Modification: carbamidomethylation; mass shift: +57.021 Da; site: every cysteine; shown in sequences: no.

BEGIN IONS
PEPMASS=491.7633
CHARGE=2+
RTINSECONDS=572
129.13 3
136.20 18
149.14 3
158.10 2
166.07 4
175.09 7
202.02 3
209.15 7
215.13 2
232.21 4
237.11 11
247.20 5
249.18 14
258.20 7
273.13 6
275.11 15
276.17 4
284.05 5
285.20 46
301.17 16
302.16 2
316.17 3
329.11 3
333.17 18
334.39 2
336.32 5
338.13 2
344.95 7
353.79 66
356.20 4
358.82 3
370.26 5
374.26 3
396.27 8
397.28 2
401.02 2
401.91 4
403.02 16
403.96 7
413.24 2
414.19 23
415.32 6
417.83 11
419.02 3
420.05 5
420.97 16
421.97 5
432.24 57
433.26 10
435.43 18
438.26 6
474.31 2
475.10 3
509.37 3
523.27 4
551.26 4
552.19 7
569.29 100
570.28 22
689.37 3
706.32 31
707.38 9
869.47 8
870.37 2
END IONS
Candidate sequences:
  IYHHVTGR [99%]
Modifications: none
Calculated mass: 981.5144 Da
Error: -2.4 ppm
Share of listed intensity explained: 69%
Cleavages seen: 7 of 7
Organism: Homo sapiens
Observed mass: 981.512 Da
Labelled peaks:
175.09  y1
232.21  y2
333.17  y3
432.24  y4
569.29  y5
285.20  y5++
706.32  y6
353.79  y6++
869.47  y7
435.43  y7++
414.19  b3
158.10  y1-NH3
215.13  y2-NH3
316.17  y3-NH3
689.37  y6-NH3
396.27  b3-H2O
249.18  a2
523.27  a4
136.20  Imm-Y
397.28  b3-H2O 13C
415.32  b3 13C
433.26  y4 13C
570.28  y5 13C
707.38  y6 13C
870.37  y7 13C

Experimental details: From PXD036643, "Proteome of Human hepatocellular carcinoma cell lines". The material is from Homo sapiens. Recorded for this sample: run type: fraction series; strain: HCCLM3; material: cultured cells; health: hepatocellular carcinoma; medium: DMEM with 10% fetal bovine serum; extract: whole-cell lysate tryptic peptides, high-pH reversed-phase fractionated; fraction: 4. Proteins were cut into peptides with trypsin. Fragmentation by HCD; spectra measured on Q Exactive HF. Fragment m/z values are accurate only to about 0.5.